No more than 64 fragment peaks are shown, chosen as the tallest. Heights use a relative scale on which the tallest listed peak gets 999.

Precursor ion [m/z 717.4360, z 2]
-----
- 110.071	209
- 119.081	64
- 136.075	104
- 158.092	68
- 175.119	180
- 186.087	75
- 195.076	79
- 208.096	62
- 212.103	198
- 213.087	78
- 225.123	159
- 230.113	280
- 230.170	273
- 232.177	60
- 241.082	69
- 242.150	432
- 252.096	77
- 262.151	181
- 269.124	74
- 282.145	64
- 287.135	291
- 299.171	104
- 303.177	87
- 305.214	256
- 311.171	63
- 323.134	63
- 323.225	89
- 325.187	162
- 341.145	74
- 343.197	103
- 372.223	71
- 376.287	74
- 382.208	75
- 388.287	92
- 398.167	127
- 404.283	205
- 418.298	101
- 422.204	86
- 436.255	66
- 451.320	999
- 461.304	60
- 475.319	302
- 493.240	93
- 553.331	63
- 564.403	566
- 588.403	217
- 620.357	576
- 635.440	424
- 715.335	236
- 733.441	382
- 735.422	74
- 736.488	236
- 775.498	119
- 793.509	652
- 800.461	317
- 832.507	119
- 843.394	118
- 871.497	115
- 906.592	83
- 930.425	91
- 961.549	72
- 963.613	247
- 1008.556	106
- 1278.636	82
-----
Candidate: LQTQGLGTALK[TMTpro]
How sure: 99%
PTMs: a TMTpro tag on K11
Molecular formula: C57[13C]7H113N15[15N]2O19
Intensity explained: 48%
Bond coverage: 9 of 10
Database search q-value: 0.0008
Measured neutral mass: 1432.857 Da
Residues the ladder does not order: L1-Q2
Peak assignments: y1 (451.320), y5 (793.509), y2 (564.403), b2 (242.150), y3 (635.440), internal TQG (287.135), internal GTA (230.113), cleaved tag (305.214), y7 (963.613), y4 (736.488), internal GTA-H2O (212.103), b3-H2O (325.187), b2-NH3 (225.123), y5-H2O (775.498), internal QGL (299.171), b3 (343.197), y6 (906.592), internal TQG-H2O (269.124)

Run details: Derived from Mus musculus. The sample: material: chondrocytes; extract: total protein (unenriched); fraction: 04. The protein sample was treated with trypsin for digestion. Spectra from Orbitrap Fusion Lumos.